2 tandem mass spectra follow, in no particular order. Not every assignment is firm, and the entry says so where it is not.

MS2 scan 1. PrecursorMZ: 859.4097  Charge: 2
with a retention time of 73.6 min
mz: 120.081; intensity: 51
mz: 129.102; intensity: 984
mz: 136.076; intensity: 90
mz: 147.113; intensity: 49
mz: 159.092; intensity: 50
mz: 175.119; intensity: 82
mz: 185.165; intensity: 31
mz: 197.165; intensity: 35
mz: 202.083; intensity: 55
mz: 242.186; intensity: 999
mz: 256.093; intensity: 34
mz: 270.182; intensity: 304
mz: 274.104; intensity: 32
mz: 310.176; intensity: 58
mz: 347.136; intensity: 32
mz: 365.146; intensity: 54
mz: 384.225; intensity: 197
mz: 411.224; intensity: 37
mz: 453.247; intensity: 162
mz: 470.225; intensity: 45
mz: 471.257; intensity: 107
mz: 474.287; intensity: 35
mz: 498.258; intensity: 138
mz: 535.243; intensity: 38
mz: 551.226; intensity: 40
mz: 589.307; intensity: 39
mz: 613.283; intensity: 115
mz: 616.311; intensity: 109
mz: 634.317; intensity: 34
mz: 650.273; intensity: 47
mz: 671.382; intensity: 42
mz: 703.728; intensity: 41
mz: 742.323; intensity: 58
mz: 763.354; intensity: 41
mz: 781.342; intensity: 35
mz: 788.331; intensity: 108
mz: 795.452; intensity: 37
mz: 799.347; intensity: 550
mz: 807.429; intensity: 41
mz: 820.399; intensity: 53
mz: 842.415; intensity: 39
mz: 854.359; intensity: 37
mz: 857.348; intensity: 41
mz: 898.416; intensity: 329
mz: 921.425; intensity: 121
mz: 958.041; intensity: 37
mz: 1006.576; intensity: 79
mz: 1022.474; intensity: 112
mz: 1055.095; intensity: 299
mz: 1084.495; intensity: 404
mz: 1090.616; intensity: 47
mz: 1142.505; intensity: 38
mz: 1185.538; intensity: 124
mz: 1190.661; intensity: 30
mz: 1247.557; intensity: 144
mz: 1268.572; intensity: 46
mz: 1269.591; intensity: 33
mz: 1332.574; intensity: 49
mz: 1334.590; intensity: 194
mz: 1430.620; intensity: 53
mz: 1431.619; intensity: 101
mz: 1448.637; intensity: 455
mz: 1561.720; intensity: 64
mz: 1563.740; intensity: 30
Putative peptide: (cam)-VLNSYWVGEDSTYK (75%)
Precursor neutral mass: 1716.805 Da
What each peak is: 129.102: a1 | 136.076: imm. Y | 147.113: y1 | 159.092: imm. W | 202.083: int(NS) | 242.186: a2 | 270.182: b2 | 310.176: y2 | 347.136: int(NSY-H2O) | 365.146: int(NSY) | 384.225: b3 | 411.224: y3 | 453.247: b4-H2O | 471.257: b4 | 498.258: y4 | 551.226: int(NSYW) | 613.283: y5 | 616.311: b5-H2O | 634.317: b5 | 742.323: y6 | 781.342: y7-H2O | 799.347: y7 | 820.399: b6 | 898.416: y8 | 1084.495: y9 | 1247.557: y10 | 1334.590: y11 | 1430.620: y12-H2O | 1431.619: y12-NH3 | 1448.637: y12 | 1561.720: y13

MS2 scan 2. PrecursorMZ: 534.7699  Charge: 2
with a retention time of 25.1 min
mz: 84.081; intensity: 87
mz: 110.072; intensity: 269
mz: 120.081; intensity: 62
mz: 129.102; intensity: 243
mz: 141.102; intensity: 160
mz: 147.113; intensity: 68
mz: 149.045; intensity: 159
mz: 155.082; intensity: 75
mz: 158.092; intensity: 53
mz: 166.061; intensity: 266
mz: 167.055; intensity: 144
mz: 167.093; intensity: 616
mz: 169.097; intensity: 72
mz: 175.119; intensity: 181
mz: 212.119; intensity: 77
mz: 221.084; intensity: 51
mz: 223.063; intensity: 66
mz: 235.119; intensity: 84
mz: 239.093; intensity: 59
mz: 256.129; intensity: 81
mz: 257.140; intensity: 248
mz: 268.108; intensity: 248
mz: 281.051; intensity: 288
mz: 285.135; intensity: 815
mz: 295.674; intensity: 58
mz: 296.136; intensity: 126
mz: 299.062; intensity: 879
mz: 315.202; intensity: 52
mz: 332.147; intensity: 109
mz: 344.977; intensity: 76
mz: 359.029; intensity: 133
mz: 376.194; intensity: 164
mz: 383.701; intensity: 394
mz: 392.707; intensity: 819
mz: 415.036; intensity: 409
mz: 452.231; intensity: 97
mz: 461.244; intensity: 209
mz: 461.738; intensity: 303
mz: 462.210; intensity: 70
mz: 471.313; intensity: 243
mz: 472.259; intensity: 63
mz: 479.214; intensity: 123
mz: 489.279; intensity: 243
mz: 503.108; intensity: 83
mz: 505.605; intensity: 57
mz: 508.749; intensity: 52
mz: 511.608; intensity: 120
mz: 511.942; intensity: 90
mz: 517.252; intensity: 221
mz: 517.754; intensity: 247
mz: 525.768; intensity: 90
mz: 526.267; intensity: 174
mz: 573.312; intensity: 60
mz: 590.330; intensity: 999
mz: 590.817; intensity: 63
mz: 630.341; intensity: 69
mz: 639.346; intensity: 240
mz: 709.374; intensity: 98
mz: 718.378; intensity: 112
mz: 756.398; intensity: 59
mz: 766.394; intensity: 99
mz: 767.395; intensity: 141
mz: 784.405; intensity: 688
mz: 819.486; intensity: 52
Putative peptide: FHH(cam)TIGGSR (90%)
PTMs: carbamidomethylation on H3; Precursor neutral mass: 1067.525 Da
What each peak is: 110.072: imm. H | 120.081: imm. F | 158.092: y1-NH3 | 175.119: y1 | 257.140: a2 | 285.135: b2 | 296.136: int(H(cam)T) | 332.147: int(HH(cam)) | 376.194: y4 | 383.701: y7-H2O++ | 392.707: y7++ | 452.231: y8-H2O++ | 479.214: b3 | 489.279: y5 | 525.768: parent-H2O++ | 590.330: y6 | 766.394: y7-H2O | 784.405: y7

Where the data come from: In terms of species, the sample is from Homo sapiens. The sample: material: anti-Flag immunoprecipitate from whole-cell lysate; extract: Flag affinity pull-down, SDS-PAGE gel bands. Proteins were subjected to digestion with trypsin. Fragment spectra were generated by HCD and measured on Q Exactive HF.